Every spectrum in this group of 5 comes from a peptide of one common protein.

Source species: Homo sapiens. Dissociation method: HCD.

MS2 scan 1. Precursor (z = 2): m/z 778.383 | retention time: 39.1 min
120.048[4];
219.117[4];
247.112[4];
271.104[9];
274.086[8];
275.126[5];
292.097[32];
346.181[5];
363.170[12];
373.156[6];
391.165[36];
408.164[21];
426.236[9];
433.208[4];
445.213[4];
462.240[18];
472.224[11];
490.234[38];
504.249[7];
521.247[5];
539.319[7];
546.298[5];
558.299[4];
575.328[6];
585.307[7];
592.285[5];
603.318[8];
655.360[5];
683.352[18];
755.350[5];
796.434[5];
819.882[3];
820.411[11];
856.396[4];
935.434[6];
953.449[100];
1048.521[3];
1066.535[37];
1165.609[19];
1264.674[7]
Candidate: GSM[Oxidation]VVIPTYALHHD - near certain, 99%
Fragment annotation:
  271.104 y2
  408.164 y3
  521.247 y4
  592.285 y5
  755.350 y6
  856.396 y7
  953.449 y8
  1066.535 y9
  1165.609 y10
  1264.674 y11
  292.097 b3
  391.165 b4
  490.234 b5
  603.318 b6
  935.434 y8-H2O
  1048.521 y9-H2O
  274.086 b3-H2O
  373.156 b4-H2O
  426.236 b5-CH4SO
  472.224 b5-H2O
  539.319 b6-CH4SO
  585.307 b6-H2O
  363.170 a4
  462.240 a5
  575.328 a6
  219.117 int(M[Oxidation]V-CO)
  247.112 int(M[Oxidation]V)
  275.126 int(HH)
  346.181 int(M[Oxidation]VV)
  433.208 int(PTYA)
  546.298 int(PTYAL)
  683.352 int(PTYALH)

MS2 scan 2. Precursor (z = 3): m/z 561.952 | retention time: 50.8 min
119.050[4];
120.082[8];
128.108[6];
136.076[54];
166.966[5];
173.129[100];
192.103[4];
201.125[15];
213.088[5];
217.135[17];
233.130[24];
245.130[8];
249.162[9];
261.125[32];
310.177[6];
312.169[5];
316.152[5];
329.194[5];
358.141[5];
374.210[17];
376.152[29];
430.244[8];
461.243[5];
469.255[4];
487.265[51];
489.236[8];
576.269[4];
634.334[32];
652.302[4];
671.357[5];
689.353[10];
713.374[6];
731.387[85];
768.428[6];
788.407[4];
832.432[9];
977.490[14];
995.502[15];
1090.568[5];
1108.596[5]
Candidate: SIDPYIYTPFGTGPR - near certain, 99%
Fragment annotation:
  329.194 y3
  430.244 y4
  487.265 y5
  634.334 y6
  731.387 y7
  832.432 y8
  995.502 y9
  201.125 b2
  316.152 b3
  576.269 b5
  689.353 b6
  312.169 y3-NH3
  469.255 y5-H2O
  713.374 y7-H2O
  977.490 y9-H2O
  1090.568 y10-H2O
  173.129 a2
  213.088 int(DP)
  217.135 int(PF-CO)
  233.130 int(PY-CO)
  245.130 int(PF)
  261.125 int(PY)
  374.210 int(PYI)
  376.152 int(DPY)
  489.236 int(IDPY)
  120.082 immonium F
  136.076 immonium Y

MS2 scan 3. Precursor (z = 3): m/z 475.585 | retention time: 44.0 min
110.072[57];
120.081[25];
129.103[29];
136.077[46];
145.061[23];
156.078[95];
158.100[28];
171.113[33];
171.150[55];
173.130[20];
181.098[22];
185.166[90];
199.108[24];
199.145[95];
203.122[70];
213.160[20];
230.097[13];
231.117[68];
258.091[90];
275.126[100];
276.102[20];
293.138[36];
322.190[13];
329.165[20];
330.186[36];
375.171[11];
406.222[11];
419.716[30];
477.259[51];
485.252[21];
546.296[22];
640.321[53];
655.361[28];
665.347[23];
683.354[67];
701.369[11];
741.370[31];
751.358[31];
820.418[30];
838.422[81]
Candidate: GSMVVIPTYALHH - near certain, 99%
Fragment annotation:
  156.078 y1
  293.138 y2
  406.222 y3
  477.259 y4
  640.321 y5
  741.370 y6
  838.422 y7
  419.716 y7++
  145.061 b2
  276.102 b3
  375.171 b4
  275.126 y2-H2O
  820.418 y7-H2O
  258.091 b3-H2O
  171.113 int(PT-CO)
  171.150 int(VV-CO)
  181.098 int(PT-H2O)
  185.166 int(VI-CO)
  199.108 int(PT)
  199.145 int(VV)
  203.122 int(MV-CO)
  213.160 int(VI)
  231.117 int(MV)
  322.190 int(ALH)
  330.186 int(MVV)
  485.252 int(YALH)
  546.296 int(PTYAL)
  683.354 int(PTYALH)
  110.072 immonium H
  136.077 immonium Y

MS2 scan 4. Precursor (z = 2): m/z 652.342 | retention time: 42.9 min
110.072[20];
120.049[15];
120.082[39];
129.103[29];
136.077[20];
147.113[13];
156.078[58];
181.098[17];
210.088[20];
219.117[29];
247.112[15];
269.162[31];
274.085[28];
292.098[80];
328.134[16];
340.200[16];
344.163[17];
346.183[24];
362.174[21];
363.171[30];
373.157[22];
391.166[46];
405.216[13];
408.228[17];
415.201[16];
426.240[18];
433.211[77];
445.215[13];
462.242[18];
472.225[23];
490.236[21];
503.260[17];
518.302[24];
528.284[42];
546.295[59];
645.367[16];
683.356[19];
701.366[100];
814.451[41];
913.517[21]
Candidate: GSM[Oxidation]VVIPTYALH - near certain, 99%
Fragment annotation:
  156.078 y1
  269.162 y2
  340.200 y3
  503.260 y4
  701.366 y6
  814.451 y7
  913.517 y8
  292.098 b3
  391.166 b4
  490.236 b5
  683.356 y6-H2O
  274.085 b3-H2O
  373.157 b4-H2O
  426.240 b5-CH4SO
  472.225 b5-H2O
  363.171 a4
  462.242 a5
  219.117 int(M[Oxidation]V-CO)
  247.112 int(M[Oxidation]V)
  344.163 int(PTY-H2O)
  346.183 int(M[Oxidation]VV)
  362.174 int(PTY)
  433.211 int(SM[Oxidation]VV)
  546.295 int(PTYAL)
  110.072 immonium H
  136.077 immonium Y

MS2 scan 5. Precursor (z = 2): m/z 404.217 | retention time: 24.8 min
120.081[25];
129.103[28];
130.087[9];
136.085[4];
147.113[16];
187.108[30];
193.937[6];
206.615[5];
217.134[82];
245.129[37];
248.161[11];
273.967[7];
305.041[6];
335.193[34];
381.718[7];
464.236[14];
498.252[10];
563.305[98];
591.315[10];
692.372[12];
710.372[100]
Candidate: PFVESTK - near certain, 99%
Fragment annotation:
  147.113 y1
  248.161 y2
  335.193 y3
  464.236 y4
  563.305 y5
  710.372 y6
  245.129 b2
  129.103 y1-H2O
  130.087 y1-NH3
  217.134 a2
  120.081 immonium F

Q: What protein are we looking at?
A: Cytochrome P450 3A5 (CYP3A5, P20815).

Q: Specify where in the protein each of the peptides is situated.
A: PFVESTK (202-208), GSMVVIPTYALH (391-402), GSMVVIPTYALHH (391-403), GSMVVIPTYALHHD (391-404), SIDPYIYTPFGTGPR (425-439).

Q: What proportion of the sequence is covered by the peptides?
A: 36 of 502 residues covered (7%).